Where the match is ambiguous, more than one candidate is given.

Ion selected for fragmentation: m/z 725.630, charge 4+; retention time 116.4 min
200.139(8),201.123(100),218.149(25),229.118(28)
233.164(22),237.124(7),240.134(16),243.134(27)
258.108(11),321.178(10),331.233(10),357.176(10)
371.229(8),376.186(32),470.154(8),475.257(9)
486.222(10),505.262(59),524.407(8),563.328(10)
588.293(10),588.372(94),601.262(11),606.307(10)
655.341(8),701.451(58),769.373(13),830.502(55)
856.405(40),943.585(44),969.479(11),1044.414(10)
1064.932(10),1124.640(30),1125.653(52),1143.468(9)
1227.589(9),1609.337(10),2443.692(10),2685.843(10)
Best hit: DIQENDEEAVQVKEQSILELGSLLAK as its M+1 isotope [probable, 90%]
Mods: none
Formula: C124H208N32O47
Bond coverage: 11 of 25
Protein: 26S proteasome non-ATPase regulatory subunit 11 (PSMD11, O00231)
Order taken from the database: D1-I2, N5-A9, Q11-I17, G21-L23, A25-K26
Peaks accounted for:
| m/z | ion |
|---|---|
| 200.139 | y(2)-H2O |
| 201.123 | a(2) |
| 218.149 | y(2) |
| 229.118 | b(2) |
| 243.134 | internal LE |
| 258.108 | internal QE |
| 331.233 | y(3) |
| 357.176 | b(3) |
| 371.229 | internal LGSL |
| 486.222 | b(4) |
| 588.372 | y(6) |
| 701.451 | y(7) |
| 830.502 | y(8) |
| 943.585 | y(9) |
| 1044.414 | b(9) |
| 1143.468 | b(10) |

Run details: The material is from Homo sapiens. Conditions of this sample: material: cultured cells; fraction: HILIC fraction 13. The proteins had been digested by trypsin. Spectra were acquired by HCD fragmentation.